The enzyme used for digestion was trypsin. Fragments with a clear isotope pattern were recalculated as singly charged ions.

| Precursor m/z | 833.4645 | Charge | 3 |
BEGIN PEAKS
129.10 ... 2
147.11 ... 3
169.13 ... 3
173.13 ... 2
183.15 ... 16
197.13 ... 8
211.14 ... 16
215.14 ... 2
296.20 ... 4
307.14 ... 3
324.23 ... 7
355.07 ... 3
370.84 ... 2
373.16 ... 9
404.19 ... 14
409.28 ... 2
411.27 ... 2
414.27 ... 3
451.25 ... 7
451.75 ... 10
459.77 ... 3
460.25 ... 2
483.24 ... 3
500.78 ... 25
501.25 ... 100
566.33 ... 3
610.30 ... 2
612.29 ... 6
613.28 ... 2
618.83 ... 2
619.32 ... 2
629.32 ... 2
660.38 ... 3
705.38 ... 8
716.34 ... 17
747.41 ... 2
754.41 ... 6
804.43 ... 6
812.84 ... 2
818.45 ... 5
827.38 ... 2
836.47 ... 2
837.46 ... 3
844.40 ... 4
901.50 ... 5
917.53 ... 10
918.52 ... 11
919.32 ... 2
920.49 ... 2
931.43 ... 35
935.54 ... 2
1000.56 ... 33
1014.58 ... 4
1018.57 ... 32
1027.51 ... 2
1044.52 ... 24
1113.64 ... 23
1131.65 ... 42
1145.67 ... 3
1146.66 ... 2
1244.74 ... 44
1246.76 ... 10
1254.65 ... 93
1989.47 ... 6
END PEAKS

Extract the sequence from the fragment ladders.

Taking the precursor at m/z 833.4645 with its charge of 3+, we get a neutral mass of 2497.372 Da.

Take water plus a proton (19.018) as the start and read the y series from the C-terminus:
y1 147.11: +128.09 = K
y2 307.14: +160.03 = C(+57.02)
y3 404.19: +97.05 = P
y4 501.25: +97.06 = P
y5 629.32: +128.07 = Q
y6 716.34: +87.02 = S
y7 844.40: +128.06 = Q
y8 931.43: +87.03 = S
y9 1044.52: +113.09 = L/I
y11 1254.65: +210.13 = tentatively L/I + P, order unknown
Delta (MH+ - last y): 1243.73 = a gap of unknown composition

From a start of one proton (1.007), the b ions read from the N-terminal end:
b2 197.13: +196.12 = tentatively P + V, order unknown
b3 296.20: +99.07 = V
b4 409.28: +113.08 = L/I
b(n) 660.38: +251.10 = tentatively H + N, order unknown
b(n) 747.41: +87.03 = S
b(n) 804.43: +57.02 = G
b(n) 917.53: +113.10 = L/I
b(n) 1018.57: +101.04 = T
b(n) 1131.65: +113.08 = L/I
b(n) 1244.74: +113.09 = L/I

Reading, N- to C-terminus: [gap 196.12]VL[gap 251.10]SGLTLL[gap 210.13]LSQSQPPC(+57.02)K (unresolved stretches are given as masses). Mass does not tell L from I, so L stands for either.

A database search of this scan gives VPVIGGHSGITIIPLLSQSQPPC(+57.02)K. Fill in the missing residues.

The gap of 196.12 is VP, calculated 196.121.
The gap of 251.10 is GGH, calculated 251.102.
The gap of 210.13 is PL, calculated 210.137.
Calculated mass 2497.373 Da; observed 2497.372 Da.

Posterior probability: 99%
Ion assignments: 501.25: y4 | 1254.65: y11 | 1244.74: b13 | 1131.65: b12 | 931.43: y8 | 1000.56: b11-H2O | 1018.57: b11 | 500.78: b11-H2O(2+) | 1044.52: y9 | 1113.64: b12-H2O | 716.34: y6 | 211.14: int(IP) | 183.15: int(IP-CO) | 404.19: y3 | 917.53: b10 | 197.13: b2 | 324.23: int(IIP) | 804.43: b9 | 844.40: y7 | 296.20: b3 | 169.13: a2 | 307.14: y2 | 483.24: y4-H2O | 147.11: y1 | 660.38: b7 | 566.33: b12(2+) | 827.38: y7-NH3 | 629.32: y5 | 129.10: y1-H2O | 935.54: b19(2+) | 215.14: int(IT) | 747.41: b8 | 619.32: y11-NH3(2+) | 409.28: b4 | 618.83: y11-H2O(2+)